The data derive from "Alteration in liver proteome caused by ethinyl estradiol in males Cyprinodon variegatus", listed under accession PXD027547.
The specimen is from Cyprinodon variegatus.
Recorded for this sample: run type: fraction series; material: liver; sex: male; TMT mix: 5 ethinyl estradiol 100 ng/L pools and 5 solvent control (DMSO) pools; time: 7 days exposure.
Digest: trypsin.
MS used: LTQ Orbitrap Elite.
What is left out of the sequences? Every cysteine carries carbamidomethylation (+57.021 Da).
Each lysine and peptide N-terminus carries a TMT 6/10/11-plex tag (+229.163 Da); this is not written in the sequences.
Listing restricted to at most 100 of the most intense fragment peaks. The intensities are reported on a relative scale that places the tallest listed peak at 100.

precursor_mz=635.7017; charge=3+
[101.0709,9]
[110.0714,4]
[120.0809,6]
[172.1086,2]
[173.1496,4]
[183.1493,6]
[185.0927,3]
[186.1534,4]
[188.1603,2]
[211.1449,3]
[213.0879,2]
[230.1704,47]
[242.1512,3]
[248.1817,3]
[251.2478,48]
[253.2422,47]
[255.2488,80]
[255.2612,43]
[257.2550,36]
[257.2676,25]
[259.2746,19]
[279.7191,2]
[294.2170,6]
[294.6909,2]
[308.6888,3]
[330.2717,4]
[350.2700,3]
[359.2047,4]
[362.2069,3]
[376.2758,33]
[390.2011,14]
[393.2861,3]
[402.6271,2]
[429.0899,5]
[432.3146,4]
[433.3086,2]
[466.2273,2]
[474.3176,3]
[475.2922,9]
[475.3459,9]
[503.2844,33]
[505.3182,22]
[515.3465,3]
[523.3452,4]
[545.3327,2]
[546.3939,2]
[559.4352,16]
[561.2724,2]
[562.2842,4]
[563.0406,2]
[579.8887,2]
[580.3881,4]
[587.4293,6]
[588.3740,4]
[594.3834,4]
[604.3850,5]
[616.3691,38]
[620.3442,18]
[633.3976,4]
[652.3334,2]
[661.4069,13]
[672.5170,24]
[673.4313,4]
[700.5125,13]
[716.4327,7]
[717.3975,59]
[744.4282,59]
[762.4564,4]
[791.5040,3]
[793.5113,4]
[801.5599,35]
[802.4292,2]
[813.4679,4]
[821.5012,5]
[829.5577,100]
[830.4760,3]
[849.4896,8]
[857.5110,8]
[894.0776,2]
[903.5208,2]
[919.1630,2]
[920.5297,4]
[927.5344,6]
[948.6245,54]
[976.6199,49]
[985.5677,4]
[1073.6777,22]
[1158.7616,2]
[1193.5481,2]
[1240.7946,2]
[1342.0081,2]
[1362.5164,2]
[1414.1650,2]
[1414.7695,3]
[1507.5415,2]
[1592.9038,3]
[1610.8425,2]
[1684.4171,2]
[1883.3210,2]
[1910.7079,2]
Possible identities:
1) CLLQIQASTGEVK, 0.99
PTMs: only the fixed ones | Molecular formula: C77[13C]8H147N19[15N]2O25S | Precursor error: +1.4 ppm | Cleavages seen: 12 of 12 | Order not shown by the fragments: none
Assigned peaks:
y1	376.2758
y2	475.3459
y3	604.3850
y4	661.4069
y5	762.4564
y6	849.4896
y7	920.5297
b1	390.2011
b2	503.2844
b3	616.3691
b4	744.4282
b5	857.5110
b6	985.5677
a1	362.2069
a2	475.2922
a3	588.3740
a4	716.4327
Q immonium	101.0709
tag ion	230.1704